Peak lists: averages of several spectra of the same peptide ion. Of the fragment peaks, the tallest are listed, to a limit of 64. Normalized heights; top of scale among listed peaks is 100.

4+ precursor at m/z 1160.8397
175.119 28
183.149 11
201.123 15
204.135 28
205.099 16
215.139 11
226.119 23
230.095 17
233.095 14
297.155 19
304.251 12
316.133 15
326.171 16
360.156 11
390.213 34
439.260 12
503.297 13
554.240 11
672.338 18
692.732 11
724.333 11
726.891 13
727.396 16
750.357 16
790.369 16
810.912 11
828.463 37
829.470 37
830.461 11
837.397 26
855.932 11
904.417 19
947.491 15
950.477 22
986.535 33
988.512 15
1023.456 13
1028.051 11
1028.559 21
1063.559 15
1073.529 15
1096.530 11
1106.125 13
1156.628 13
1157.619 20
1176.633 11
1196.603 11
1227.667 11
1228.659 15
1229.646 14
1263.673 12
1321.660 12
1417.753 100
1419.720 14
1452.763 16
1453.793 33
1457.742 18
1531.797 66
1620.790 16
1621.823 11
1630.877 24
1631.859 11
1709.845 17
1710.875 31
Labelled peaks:
  204.135 y2
  390.213 y3
  503.297 y4
  726.891 y14++
  727.396 y14++ 13C
  828.463 y7
  829.470 y7 13C
  830.461 y7 13C2
  986.535 y9
  1096.530 y21-NH3++
  1156.628 y11
  1227.667 y12
  1228.659 y12 13C
  1229.646 y12 13C2
  1452.763 y14
  1709.845 y16
  1710.875 y16 13C
Sequence: PTGTPVLVDGVLTM(ox)TVGTVSMDMLAVDLTPC(cam)PQAGIGTPVELWGK, very low / PTGTPVLVDGVLTMTVGTVSM(ox)DMLAVDLTPC(cam)PQAGIGTPVELWGK, very low / PTGTPVLVDGVLTMTVGTVSMDM(ox)LAVDLTPC(cam)PQAGIGTPVELWGK, very low
The peaks do not settle the modification site.

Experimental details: Species of origin: Escherichia coli. Precursors were fragmented using HCD.